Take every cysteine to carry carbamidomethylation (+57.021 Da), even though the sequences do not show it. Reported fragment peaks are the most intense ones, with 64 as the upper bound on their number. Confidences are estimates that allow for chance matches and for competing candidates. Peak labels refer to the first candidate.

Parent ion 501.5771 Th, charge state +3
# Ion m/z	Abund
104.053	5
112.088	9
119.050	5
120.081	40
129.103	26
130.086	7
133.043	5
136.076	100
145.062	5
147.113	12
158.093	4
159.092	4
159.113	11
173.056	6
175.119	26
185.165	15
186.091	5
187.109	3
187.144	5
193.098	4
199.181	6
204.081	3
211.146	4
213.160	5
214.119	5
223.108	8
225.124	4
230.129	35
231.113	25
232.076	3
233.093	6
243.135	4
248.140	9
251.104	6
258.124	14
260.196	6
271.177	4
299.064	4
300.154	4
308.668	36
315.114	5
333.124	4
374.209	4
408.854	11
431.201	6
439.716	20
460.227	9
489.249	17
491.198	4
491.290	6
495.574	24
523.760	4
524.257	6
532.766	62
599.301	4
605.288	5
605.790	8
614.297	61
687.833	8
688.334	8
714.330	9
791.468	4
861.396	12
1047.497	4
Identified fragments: 175.12 is y_1 +R, 460.23 is y_4 +GNN, 308.67 is y_5²⁺ +R, 439.72 is y_7²⁺ +FD, 489.25 is y_8²⁺ +V, 532.77 is y_9²⁺ +S, 614.30 is y_10²⁺ +Y, 687.83 is y_11²⁺ +F, 158.09 is y_1-NH3, 599.30 is y_5-NH3, 300.15 is y_5-NH3²⁺, 714.33 is y_6-NH3, 861.40 is y_7-NH3, 431.20 is y_7-NH3²⁺, 1047.50 is y_9-NH3, 523.76 is y_9-H2O²⁺, 524.26 is y_9-NH3²⁺, 605.29 is y_10-H2O²⁺, 605.79 is y_10-NH3²⁺, 258.12 is b_2-H2O, 248.14 is a_2, 495.57 is precursor-H2O³⁺, 159.11 is SV-CO internal, 187.11 is SV internal, 223.11 is YS-CO internal, 233.09 is YS-H2O internal, 251.10 is YS internal, 112.09 is Imm-R-NH3, 120.08 is Imm-F, 136.08 is Imm-Y, 688.33 is y_11²⁺ iso1
Ranking:
- QFYSVFDRGNNR (prob. 99%)
Molecular formula: C66H95N21O20; Monoisotopic mass: 1501.7062 Da; Matched intensity: 68%; Bonds covered: 8 of 11; Protein: Cathepsin E (CTSE, P14091); Observed mass: 1501.709 Da; Order taken from the database: F6-D7, G9-N11

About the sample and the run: Origin (species): Homo sapiens. Sample details: material: lung tissue; clinical group: lung squamous cell carcinoma tumor; method: label-free LC-MS/MS, Q Exactive, basic reversed-phase fractionation; fraction: bRPLC fraction 12. Enzyme: trypsin. Fragment ions were generated by HCD.